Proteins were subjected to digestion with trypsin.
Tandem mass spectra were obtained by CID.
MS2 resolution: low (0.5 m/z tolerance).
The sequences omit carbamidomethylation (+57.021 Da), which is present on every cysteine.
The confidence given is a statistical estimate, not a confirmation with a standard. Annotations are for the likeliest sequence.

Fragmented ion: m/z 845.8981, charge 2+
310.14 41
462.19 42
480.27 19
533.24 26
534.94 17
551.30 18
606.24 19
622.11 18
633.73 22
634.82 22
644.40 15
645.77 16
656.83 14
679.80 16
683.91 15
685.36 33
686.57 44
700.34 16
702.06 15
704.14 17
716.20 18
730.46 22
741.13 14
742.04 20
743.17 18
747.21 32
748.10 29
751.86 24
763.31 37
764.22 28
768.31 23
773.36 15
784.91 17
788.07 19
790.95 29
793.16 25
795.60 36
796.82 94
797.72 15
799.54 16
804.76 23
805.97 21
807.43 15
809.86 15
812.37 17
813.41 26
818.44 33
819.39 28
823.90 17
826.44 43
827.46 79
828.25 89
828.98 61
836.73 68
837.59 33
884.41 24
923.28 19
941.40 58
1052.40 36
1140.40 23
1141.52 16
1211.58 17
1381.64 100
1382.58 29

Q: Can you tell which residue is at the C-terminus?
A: Lysine (K)

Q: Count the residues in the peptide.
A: Length: 16 residues.

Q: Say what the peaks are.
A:
- 310.14: y2 +YK
- 884.41: y7
- 941.40: y8 +G
- 1140.40: y10 +AQ
- 1211.58: y11 +A
- 606.24: y11(2+)
- 656.83: y12(2+) +T
- 685.36: y13(2+) +G
- 742.04: y14(2+) +I
- 480.27: b5
- 551.30: b6 +A
- 622.11: b7 +A
- 807.43: b9 +QG
- 1381.64: b14
- 462.19: b5-18
- 533.24: b6-18
- 836.73: parent-18(2+)
- 1141.52: y10 13C
- 1382.58: b14 13C

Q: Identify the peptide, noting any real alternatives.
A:
- (pyro)-QPIGTAAQGSEDKDYK (confident, 99%)

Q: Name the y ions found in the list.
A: y2, y7, y8, y10, y11, y12, y13 and y14.

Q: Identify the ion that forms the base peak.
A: m/z: 1381.64 | Ion: b14 | Description: the first 14 residues (QPIGTAAQGSEDKD), charge 1+